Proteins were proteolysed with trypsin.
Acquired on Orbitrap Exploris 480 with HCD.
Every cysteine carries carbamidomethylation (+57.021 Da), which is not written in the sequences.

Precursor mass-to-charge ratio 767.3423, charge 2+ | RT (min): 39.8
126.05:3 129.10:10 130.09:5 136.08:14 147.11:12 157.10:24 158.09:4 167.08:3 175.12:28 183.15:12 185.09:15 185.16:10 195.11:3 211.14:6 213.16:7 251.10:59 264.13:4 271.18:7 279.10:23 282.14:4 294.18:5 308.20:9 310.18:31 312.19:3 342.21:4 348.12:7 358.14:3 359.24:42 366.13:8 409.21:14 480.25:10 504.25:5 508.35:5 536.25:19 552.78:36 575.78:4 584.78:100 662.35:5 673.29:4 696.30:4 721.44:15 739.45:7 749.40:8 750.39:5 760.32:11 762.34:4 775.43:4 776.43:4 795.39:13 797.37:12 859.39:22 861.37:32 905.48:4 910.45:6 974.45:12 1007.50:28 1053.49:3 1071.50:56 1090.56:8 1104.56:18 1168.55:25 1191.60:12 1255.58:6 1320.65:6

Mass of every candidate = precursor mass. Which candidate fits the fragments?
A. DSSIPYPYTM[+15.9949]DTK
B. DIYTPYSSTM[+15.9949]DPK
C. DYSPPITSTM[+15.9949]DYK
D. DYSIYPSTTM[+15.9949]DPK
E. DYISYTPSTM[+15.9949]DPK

Final answer: C, DYSPPITSTM[+15.9949]DYK. b and y ions that find a matching peak: 1 for A, 1 for B, 13 for C, 6 for D and 3 for E.

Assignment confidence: high
Labelled peaks:
584.78: y10++
251.10: a2
1071.50: y9
552.78: y10-CH4SO++
861.37: y7
310.18: y2
1007.50: y9-CH4SO
1168.55: y10
157.10: SP-CO internal
279.10: b2
536.25: y9++
1104.56: y10-CH4SO
185.09: SP internal
136.08: imm Y
797.37: y7-CH4SO
974.45: y8
183.15: PI-CO internal
147.11: y1
760.32: y6
129.10: y1-H2O
308.20: PPI internal
366.13: b3
348.12: b3-H2O
211.14: PI internal
1255.58: y11
910.45: y8-CH4SO
294.18: PIT-H2O internal
504.25: y9-CH4SO++
130.09: y1-NH3
264.13: SPP-H2O internal
673.29: y5
575.78: y10-H2O++
282.14: SPP internal
195.11: PP internal
312.19: PIT internal
167.08: SP-H2O internal
1053.49: y9-H2O